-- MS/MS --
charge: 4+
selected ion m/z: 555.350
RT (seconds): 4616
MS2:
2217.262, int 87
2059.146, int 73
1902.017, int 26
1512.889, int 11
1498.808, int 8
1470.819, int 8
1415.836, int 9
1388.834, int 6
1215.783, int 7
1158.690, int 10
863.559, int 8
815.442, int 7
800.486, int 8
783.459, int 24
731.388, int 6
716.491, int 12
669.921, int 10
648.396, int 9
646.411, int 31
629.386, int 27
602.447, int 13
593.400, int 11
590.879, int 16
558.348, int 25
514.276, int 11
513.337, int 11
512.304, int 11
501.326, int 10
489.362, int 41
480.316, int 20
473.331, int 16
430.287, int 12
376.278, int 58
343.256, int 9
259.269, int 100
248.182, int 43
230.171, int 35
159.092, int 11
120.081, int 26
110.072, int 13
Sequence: (tmt)-LHLIPSGIFYK(tmt)DK(tmt)
Conf.: fairly high, 90%
Close rivals: -
PTMs: a TMT 6/10/11-plex tag on the N-terminus, a TMT 6/10/11-plex tag on K11 and a TMT 6/10/11-plex tag on K13 | Bond coverage: 7 of 12 | Protein: Adenylosuccinate synthetase (purA, P29726) | Species: Bacillus subtilis | Observed mass: 2217.371 Da | Order taken from the database: S6-I8, F9-D12
What each peak is: {"imm H": 110.07, "imm F": 120.08, "intact tag": 230.17, "b1": 343.26, "y1": 376.28, "b2": 480.32, "b3": 593.40, "y5": 1158.69, "y8": 1415.84, "y9": 1512.89}

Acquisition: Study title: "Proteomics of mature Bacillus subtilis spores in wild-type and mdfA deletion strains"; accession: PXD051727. Species: Bacillus subtilis PY79. Experimental condition: strain: PY79; material: mature spores; extract: high pH reversed-phase peptide fraction; fraction: 8. Digest: trypsin. The data come from Orbitrap Fusion.